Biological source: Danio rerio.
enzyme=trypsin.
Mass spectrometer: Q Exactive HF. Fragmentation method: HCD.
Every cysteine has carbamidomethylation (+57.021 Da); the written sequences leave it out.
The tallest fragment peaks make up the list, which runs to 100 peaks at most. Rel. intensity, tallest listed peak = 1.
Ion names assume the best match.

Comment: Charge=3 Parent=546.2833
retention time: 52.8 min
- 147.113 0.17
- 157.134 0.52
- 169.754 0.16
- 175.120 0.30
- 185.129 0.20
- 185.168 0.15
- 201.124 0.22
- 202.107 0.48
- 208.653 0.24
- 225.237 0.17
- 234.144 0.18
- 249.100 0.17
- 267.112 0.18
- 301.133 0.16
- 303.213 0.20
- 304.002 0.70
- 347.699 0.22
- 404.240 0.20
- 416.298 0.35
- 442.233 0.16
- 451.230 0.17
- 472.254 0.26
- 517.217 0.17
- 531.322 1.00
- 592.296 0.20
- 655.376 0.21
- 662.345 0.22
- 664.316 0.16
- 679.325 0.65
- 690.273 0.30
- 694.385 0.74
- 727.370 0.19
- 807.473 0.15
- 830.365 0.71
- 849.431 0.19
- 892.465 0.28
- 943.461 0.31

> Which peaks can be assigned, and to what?
- 175.120: y1 +R
- 303.213: y2 +K
- 416.298: y3 +I
- 208.653: y3²⁺
- 531.322: y4 +D
- 694.385: y5 +Y
- 347.699: y5²⁺
- 807.473: y6 +L
- 404.240: y6²⁺
- 662.345: y10²⁺
- 185.129: b2 +AL
- 451.230: b4 +EH
- 830.365: b7 +YTD
- 943.461: b8 +L
- 157.134: a2
- 249.100: internal EH-H2O
- 267.112: internal EH

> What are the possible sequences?
ALEHYTDLYDIKR (high)

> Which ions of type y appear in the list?
y1, y2, y3, y4, y5, y6 and y10.

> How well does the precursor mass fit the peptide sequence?
From the calculated m/z, 546.2825, an error of +1.5 ppm follows.

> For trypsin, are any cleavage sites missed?
1, on the C-terminal side of K12.

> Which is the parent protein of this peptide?
Clathrin heavy chain (cltca, A0A286YAZ4), residues 626 to 638 (not unique: other genes encoding it, 1).